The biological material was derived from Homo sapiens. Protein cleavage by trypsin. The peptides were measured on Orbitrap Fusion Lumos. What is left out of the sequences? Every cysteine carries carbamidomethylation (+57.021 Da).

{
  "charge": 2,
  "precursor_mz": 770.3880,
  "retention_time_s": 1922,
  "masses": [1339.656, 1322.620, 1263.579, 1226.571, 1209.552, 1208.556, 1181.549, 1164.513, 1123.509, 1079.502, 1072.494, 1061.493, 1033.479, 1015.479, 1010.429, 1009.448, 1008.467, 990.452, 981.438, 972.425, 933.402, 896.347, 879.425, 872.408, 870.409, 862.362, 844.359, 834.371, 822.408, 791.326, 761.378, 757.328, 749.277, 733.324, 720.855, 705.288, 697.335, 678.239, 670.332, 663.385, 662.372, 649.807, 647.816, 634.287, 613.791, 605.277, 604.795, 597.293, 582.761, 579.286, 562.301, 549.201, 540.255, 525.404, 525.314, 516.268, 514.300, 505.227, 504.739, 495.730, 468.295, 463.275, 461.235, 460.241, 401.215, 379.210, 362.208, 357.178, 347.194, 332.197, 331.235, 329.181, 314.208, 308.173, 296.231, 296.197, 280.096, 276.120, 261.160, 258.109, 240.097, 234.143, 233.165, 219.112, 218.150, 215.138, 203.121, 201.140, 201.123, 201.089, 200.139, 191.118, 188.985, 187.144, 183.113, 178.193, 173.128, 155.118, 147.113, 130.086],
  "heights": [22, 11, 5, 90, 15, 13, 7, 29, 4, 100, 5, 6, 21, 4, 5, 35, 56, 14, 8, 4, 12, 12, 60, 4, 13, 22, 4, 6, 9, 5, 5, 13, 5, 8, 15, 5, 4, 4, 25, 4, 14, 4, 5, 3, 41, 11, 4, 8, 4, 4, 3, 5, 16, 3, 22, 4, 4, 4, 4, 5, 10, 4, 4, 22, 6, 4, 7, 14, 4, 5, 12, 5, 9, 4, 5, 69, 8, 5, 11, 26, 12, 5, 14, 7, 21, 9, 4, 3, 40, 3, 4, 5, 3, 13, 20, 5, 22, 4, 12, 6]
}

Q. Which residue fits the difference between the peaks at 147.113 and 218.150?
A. The gap is 71.037, which matches alanine (A), residue mass 71.037.

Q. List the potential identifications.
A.
1) VTIFAEGCHGHLAK (confident, 99%)

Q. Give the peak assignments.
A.
130.086,y1-NH3
147.113,y1
173.128,a2
183.113,b2-H2O
187.144,int(TI-CO)
191.118,int(FA-CO)
200.139,y2-H2O
201.089,int(AE)
201.123,b2
215.138,int(TI)
218.150,y2
219.112,int(FA)
233.165,int(IF-CO)
240.097,int(AEG-H2O)
258.109,int(AEG)
261.160,int(IF)
296.197,b3-H2O
308.173,int(GHL)
314.208,b3
331.235,y3
332.197,int(IFA)
362.208,int(TIF)
379.210,int(GHLA)
468.295,y4
495.730,y9-H2O^2+
504.739,y9^2+
514.300,b5-H2O
525.314,y5
540.255,y10^2+
605.277,b11^2+
613.791,y11^2+
662.372,y6
670.332,y12^2+
697.335,b13^2+
720.855,y13^2+
761.378,prec-H2O^2+
822.408,y7
879.425,y8
990.452,y9-H2O
1008.467,y9
1061.493,y10-H2O
1072.494,b10
1079.502,y10
1181.549,a11
1208.556,y11-H2O
1209.552,b11
1226.571,y11
1322.620,b12
1339.656,y12

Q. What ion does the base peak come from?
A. m/z 1079.502 is due to y10, that is, the last 10 residues (AEGCHGHLAK), charge 1+.